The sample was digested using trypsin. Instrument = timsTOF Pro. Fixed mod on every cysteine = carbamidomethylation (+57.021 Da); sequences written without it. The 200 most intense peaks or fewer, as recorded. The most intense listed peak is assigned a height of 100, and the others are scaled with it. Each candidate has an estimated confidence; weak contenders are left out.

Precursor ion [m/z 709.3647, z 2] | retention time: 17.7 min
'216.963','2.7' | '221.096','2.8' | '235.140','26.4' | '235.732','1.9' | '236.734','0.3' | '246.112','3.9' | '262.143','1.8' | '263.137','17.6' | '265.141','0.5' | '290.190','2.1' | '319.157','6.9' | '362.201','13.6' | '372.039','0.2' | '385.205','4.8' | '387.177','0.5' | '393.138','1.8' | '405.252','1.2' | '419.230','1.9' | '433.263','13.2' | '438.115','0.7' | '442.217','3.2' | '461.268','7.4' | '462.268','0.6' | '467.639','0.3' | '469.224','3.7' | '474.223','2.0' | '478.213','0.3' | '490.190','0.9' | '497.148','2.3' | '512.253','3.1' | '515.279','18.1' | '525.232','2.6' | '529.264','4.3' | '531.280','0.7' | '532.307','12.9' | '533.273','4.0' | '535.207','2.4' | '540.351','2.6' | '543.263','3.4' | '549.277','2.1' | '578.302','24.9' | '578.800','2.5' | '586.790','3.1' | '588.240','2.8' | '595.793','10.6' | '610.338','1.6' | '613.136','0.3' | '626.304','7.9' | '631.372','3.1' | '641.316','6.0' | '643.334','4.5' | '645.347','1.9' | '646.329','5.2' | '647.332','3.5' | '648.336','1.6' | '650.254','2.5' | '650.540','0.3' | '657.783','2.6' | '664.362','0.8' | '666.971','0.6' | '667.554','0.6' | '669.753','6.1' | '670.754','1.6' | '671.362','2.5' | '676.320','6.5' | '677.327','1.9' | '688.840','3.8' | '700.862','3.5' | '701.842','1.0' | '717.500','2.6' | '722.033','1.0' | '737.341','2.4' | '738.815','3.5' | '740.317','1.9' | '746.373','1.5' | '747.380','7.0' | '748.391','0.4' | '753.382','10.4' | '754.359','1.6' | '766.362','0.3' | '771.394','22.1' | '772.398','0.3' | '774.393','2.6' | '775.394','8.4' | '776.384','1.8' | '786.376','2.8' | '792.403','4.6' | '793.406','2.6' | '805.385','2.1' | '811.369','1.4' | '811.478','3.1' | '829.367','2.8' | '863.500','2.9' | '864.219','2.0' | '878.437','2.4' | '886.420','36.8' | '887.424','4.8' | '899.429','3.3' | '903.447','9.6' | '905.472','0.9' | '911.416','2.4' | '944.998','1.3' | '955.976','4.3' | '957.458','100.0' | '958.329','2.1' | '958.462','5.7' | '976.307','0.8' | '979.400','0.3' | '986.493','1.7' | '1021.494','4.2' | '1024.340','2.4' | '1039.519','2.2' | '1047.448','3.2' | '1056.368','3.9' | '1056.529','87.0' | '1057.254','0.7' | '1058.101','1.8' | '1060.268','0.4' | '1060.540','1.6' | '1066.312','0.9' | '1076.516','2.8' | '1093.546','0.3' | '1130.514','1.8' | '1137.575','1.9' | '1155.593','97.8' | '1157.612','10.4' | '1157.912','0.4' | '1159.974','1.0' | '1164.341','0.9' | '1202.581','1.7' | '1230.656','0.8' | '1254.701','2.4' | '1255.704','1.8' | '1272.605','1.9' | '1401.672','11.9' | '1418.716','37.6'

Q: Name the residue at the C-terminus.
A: K, that is, lysine.

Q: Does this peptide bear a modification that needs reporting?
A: No, none to report.

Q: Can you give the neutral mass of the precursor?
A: 1416.715 Da. Working: subtract the proton mass 1.00728 from the m/z, then multiply by 2.

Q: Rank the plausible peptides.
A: YVVVADQQPVGDK
Posterior probability: 99%

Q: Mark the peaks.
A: y2 at 262.143, y3 at 319.157, y5 at 515.279, y6 at 643.334, y7 at 771.394, y8 at 886.420, y9 at 957.458, y10 at 1056.529, y11 at 1155.593, y11(2+) at 578.302, b2 at 263.137, b3 at 362.201, b4 at 461.268, b5 at 532.307, b7 at 775.394, b8 at 903.447, y6-NH3 at 626.304, y7-H2O at 753.382, y7-NH3 at 754.359, y10-NH3 at 1039.519, y11-H2O at 1137.575, a2 at 235.140, precursor-NH3(2+) at 700.862, int(VVAD) at 385.205, b4 13C at 462.268, y11(2+) 13C at 578.800, y7 13C at 772.398, y8 13C at 887.424, y9 13C at 958.462